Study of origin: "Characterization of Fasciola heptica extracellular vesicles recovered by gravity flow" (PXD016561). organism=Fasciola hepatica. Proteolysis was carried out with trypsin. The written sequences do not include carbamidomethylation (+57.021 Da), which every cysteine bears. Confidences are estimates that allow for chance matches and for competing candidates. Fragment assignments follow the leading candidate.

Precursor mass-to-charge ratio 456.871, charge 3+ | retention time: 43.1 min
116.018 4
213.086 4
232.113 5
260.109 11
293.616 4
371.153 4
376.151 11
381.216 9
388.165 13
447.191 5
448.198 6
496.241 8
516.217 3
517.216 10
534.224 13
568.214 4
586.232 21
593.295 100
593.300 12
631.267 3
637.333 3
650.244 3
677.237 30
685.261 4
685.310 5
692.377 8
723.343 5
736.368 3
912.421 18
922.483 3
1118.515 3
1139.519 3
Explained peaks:
y3	381.216
y4	496.241
y5	593.295
b2	260.109
b3	388.165
b4	517.216
b5	677.237
a2	232.113
internal PD	213.086
internal PDY	376.151
internal PDYA	447.191
Candidates, best first:
1) CVQECVPDYAK 0.99
Modifications: only the fixed ones; Calculated mass: 1367.5850 Da; Matched intensity: 62%; Bond coverage: 7 of 10; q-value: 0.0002; Source protein: Cathepsin B-like cysteine proteinase (D915_005958, A0A4E0S045); Position in protein: 218-228; Organism: Fasciola hepatica; Stretches of unproven order: C1-V2, Y9-K11